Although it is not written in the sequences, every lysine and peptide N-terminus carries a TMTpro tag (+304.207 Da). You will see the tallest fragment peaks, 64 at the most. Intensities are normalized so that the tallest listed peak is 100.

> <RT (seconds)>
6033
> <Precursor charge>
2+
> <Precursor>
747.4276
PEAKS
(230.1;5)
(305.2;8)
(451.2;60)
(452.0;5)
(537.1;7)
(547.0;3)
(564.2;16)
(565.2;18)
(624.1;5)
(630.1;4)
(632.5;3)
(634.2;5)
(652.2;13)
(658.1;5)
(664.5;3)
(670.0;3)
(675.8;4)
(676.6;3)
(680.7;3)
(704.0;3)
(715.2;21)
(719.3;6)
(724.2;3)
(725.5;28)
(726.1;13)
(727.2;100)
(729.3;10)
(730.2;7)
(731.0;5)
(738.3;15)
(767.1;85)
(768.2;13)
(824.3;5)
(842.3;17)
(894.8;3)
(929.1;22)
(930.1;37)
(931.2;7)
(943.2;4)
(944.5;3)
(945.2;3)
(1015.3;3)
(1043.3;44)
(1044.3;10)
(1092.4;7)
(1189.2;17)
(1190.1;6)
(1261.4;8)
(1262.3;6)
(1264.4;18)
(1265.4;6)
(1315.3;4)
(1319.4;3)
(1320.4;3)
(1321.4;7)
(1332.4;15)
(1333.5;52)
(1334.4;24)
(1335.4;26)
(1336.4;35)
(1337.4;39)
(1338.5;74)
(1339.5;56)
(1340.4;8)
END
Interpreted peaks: y1 (451.2); y2 (564.2); y3 (727.2); y4 (842.3); y6 (1092.4); b2 (565.2); b3 (652.2); b4 (767.1); b5 (930.1); b6 (1043.3); y4-H2O (824.3); b3-H2O (634.2); a2 (537.1); a3 (624.1); precursor-H2O^2+ (738.3); y1 iso1 (452.0); b4 iso1 (768.2); b5 iso1 (931.2); b6 iso1 (1044.3)
Likeliest peptide: PYSDYIK (confidence 0.99)
Modified residues: only the fixed ones | Calculated monoisotopic mass: 1492.8423 Da | Precursor mass error: -1.1 ppm | Cleavages seen: 6 of 6 | Order not fixed by the main ion series: none

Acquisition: The sample was prepared from Bacillus phage SPO1. Recorded for this sample: material: phage-infected cell lysate; extract: soluble protein after heat treatment (PISA); multiplexed conditions: buffer control, 3′3′-cGAMP 200 µM, 3′3′-cGG 200 µM; heat gradient 48–58 °C. The protein sample was treated with trypsin for digestion. Acquisition: CID on Orbitrap Eclipse. Fragments were measured at unit resolution, so match them within 0.5 m/z.